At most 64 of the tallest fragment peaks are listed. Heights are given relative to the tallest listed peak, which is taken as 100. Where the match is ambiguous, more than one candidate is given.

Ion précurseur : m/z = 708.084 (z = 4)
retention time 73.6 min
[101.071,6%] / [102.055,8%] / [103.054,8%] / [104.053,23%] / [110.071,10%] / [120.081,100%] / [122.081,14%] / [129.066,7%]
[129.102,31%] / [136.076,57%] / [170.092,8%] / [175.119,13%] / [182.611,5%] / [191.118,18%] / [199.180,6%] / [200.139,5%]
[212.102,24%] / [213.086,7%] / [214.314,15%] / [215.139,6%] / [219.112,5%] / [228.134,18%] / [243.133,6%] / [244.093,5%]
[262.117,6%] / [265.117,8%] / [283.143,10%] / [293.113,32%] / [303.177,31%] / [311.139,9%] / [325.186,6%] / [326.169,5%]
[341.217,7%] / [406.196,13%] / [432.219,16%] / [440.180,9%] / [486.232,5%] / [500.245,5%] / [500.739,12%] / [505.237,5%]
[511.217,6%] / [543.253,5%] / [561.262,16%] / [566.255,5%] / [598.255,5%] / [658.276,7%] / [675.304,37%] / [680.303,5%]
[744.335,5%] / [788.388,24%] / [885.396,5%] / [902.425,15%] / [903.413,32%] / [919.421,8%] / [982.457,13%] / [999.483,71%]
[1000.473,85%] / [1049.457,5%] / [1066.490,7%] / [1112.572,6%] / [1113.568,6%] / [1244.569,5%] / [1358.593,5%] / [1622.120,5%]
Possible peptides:
- FNKDQQSAFYEILNMPNLNEEQR selected as M+1 - favoured, 65%
- FNKDQQSAFYEILN[+0.9840]MPNLNEEQR - outside chance, 10%
- FNKDQQSAFYEILNMPN[+0.9840]LNEEQR - outside chance, 5%
Source protein: Immunoglobulin G-binding protein A (spa, P38507)
Location: 100-122
Precursor neutral mass: 2828.307 Da (M+1 peak)
Assignments for the first candidate: {"101.071": "imm. Q", "102.055": "imm. E", "104.053": "imm. M", "120.081": "imm. F", "136.076": "imm. Y", "175.119": "y1", "191.118": "internal AF-CO", "200.139": "internal LN-CO", "212.102": "internal PN", "215.139": "internal EI-CO", "219.112": "internal AF", "228.134": "internal LN", "243.133": "internal EI", "244.093": "internal DQ", "262.117": "b2", "265.117": "internal YE-CO", "283.143": "internal FY-CO", "293.113": "internal YE", "303.177": "y2", "311.139": "internal FY", "325.186": "internal PNL", "341.217": "internal ILN", "406.196": "internal YEI", "432.219": "y3", "440.180": "internal FYE", "486.232": "internal NKDQ", "500.245": "y8(2+)", "505.237": "b4", "511.217": "internal AFYE", "543.253": "y4-H2O", "561.262": "y4", "658.276": "y5-NH3", "675.304": "y5", "744.335": "b6-NH3", "788.388": "y6", "885.396": "y7-NH3", "902.425": "y7", "919.421": "b8", "982.457": "y8-NH3", "999.483": "y8", "1049.457": "b9-NH3", "1066.490": "b9", "1244.569": "y10", "1358.593": "b11"}

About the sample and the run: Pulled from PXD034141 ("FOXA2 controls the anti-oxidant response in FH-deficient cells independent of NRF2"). Species sampled: Mus musculus. Recorded for this sample: strain: Fh1-/- clone 1 cell line; material: cells; genotype: Fh1 knockout; treatment: normal IgG pull-down; time: 48 hours culture; extract: RIME immunoprecipitation, on-bead tryptic digest. Digestion: trypsin. Note that the data were acquired on Q Exactive HF with HCD fragmentation.